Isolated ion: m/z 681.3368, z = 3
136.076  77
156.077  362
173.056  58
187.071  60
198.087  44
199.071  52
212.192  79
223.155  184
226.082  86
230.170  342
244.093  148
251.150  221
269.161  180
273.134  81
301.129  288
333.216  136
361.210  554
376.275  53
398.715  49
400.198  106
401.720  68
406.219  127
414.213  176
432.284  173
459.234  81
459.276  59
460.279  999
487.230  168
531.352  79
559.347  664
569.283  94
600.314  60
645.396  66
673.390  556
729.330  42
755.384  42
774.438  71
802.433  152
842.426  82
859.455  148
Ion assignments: 156.08 (y1), 269.16 (y2), 406.22 (y3), 569.28 (y4), 755.38 (y6), 361.21 (b1), 460.28 (b2), 559.35 (b3), 673.39 (b4), 802.43 (b5), 859.46 (b6), 251.15 (y2-18), 842.43 (b6-17), 333.22 (a1), 432.28 (a2), 531.35 (a3), 645.40 (a4), 774.44 (a5), 173.06 (int(DG)), 187.07 (int(EG)), 226.08 (int(NE-18)), 244.09 (int(NE)), 273.13 (int(YH-28)), 301.13 (int(YH)), 400.20 (int(VYH)), 414.21 (int(YHI)), 487.23 (int(SVYH)), 136.08 (imm(Y)), 230.17 (whole tag)
Plausible peptides:
#1 (+229.16)-MVVNEGADGGQSVYHIH (99%)
Mods: a TMT 6/10/11-plex tag on the N-terminus
Calculated mass: 2040.9890 Da
Intensity explained: 89%
Cleavages seen: 11 of 16
Source protein: Adenosine 5'-monophosphoramidase HINT1 (Hint1, P70349)
Species: Mus musculus

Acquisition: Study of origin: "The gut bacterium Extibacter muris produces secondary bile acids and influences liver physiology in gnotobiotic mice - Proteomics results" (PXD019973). The sample under study is from Mus musculus. Sample details: material: liver. The peptides result from digestion with trypsin. Data were collected on Q Exactive HF.